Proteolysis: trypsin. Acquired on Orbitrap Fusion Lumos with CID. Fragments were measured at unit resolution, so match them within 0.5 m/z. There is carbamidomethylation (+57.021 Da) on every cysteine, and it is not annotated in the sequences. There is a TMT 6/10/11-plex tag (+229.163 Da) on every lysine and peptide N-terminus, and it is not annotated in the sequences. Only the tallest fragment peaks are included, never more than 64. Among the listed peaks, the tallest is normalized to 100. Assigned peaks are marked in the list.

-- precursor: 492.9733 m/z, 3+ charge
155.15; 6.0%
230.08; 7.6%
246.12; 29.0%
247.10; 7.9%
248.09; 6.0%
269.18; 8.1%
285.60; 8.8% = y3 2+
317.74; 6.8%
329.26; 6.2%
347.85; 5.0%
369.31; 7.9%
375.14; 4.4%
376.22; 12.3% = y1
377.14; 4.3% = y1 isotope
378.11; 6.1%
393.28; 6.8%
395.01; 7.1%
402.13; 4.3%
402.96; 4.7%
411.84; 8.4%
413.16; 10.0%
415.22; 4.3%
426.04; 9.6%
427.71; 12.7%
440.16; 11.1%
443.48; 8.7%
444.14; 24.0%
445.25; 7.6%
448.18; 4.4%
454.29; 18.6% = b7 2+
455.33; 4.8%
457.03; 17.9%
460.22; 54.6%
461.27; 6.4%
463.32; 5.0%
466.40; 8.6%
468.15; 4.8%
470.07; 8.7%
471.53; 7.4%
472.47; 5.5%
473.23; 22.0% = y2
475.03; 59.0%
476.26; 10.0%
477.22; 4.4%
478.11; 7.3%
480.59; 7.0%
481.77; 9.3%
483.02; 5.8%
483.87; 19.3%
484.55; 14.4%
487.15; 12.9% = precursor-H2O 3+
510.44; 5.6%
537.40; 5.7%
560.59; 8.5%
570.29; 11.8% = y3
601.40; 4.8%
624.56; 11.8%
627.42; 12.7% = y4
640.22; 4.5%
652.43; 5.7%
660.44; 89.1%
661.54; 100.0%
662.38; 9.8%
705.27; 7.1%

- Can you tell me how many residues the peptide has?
  Residue count: 10.

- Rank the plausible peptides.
  ARPPAQGPPK
Certainty: 0.99

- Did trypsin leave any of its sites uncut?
  Zero.

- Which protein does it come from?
  Zinc finger protein 48 (ZNF48, Q96MX3), residues 170 to 179.

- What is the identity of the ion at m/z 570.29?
  The signal at m/z 570.29 is annotated y3: the last 3 residues (PPK), charge 1+.

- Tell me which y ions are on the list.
  y1, y2, y3 and y4.